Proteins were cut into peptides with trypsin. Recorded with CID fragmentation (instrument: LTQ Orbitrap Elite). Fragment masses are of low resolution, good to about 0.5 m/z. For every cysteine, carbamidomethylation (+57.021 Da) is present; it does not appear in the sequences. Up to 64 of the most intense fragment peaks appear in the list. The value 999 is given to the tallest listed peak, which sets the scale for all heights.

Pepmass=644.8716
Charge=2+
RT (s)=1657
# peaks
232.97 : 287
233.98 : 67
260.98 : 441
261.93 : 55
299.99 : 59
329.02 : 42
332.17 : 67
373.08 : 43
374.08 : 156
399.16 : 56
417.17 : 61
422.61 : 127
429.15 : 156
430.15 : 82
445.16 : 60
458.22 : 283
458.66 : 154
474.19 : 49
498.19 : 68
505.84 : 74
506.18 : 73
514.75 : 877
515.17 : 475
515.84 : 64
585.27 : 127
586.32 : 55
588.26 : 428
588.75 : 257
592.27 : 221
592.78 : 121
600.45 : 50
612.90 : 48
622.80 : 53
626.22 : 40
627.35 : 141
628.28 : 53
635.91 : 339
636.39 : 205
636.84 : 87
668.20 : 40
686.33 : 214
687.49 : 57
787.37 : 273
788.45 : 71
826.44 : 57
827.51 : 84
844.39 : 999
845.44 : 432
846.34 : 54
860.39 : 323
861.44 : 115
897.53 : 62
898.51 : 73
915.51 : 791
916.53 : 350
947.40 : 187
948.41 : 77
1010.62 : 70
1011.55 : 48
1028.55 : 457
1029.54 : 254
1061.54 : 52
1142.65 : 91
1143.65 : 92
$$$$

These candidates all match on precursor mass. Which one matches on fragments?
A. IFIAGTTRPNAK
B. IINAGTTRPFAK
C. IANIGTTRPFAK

Option A.

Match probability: 99%
Fragment ions: 232.97 [a2]; 260.98 [b2]; 332.17 [y3]; 374.08 [b3]; 417.17 [a4]; 422.61 [y8++]; 429.15 [y4]; 445.16 [b4]; 458.22 [y9++]; 474.19 [a5]; 514.75 [y10++]; 585.27 [y5]; 586.32 [y5 isotope]; 588.26 [y11++]; 635.91 [parent-H2O++]; 686.33 [y6]; 687.49 [y6 isotope]; 787.37 [y7]; 788.45 [y7 isotope]; 826.44 [y8-H2O]; 844.39 [y8]; 845.44 [y8 isotope]; 860.39 [b8]; 861.44 [b8 isotope]; 897.53 [y9-H2O]; 898.51 [y9-NH3]; 915.51 [y9]; 916.53 [y9 isotope]; 1010.62 [y10-H2O]; 1028.55 [y10]; 1029.54 [y10 isotope]; 1142.65 [b11]